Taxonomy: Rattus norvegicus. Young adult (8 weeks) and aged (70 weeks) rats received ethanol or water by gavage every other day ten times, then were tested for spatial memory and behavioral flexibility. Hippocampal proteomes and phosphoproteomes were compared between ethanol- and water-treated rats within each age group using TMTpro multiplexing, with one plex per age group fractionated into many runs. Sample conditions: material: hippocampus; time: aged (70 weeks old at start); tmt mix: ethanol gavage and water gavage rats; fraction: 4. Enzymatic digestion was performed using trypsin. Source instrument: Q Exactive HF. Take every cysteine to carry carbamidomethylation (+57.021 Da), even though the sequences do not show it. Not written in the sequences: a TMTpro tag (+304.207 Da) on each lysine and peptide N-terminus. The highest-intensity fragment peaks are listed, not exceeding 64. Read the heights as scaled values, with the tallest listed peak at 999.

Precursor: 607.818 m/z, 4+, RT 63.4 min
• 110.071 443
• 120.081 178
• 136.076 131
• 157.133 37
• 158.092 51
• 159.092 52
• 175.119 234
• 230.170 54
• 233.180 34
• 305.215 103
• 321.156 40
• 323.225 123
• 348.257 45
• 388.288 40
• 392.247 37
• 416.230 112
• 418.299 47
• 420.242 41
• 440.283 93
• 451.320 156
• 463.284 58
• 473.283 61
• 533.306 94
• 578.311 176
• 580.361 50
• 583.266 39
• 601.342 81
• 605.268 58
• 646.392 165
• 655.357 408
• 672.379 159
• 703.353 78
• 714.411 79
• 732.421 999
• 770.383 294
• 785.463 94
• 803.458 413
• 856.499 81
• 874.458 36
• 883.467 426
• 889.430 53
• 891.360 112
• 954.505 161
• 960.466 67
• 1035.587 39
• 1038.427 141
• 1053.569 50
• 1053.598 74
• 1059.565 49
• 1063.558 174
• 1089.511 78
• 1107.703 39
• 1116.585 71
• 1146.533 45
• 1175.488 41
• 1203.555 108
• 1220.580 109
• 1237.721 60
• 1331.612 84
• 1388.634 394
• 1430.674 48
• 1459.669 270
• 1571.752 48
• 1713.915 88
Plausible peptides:
  CTHWAEGGQGALALAQAVQR (confidence 0.99)
Calculated monoisotopic mass: 2427.2402 Da
Intensity explained: 36%
Protein: C-1-tetrahydrofolate synthase, cytoplasmic (Mthfd1, P27653)
Position in protein: 785-804
Observed mass: 2427.243 Da
Explained peaks: 110.07 (imm(H)), 655.36 (y(6)-NH3+), 1388.63 (b(10)+), 1459.67 (b(11)+), 175.12 (y(1)+), 672.38 (y(6)+), 1203.56 (b(8)+), 305.22 (whole tag), 785.46 (y(7)+), 1331.61 (b(9)+), 856.50 (y(8)+), 601.34 (y(5)+), 703.35 (b(3)+), 1089.51 (b(6)+), 960.47 (b(5)+), 473.28 (y(4)+), 889.43 (b(4)+), 159.09 (imm(W)), 158.09 (y(1)-NH3+), 1146.53 (b(7)+), 420.24 (y(8)-NH3++)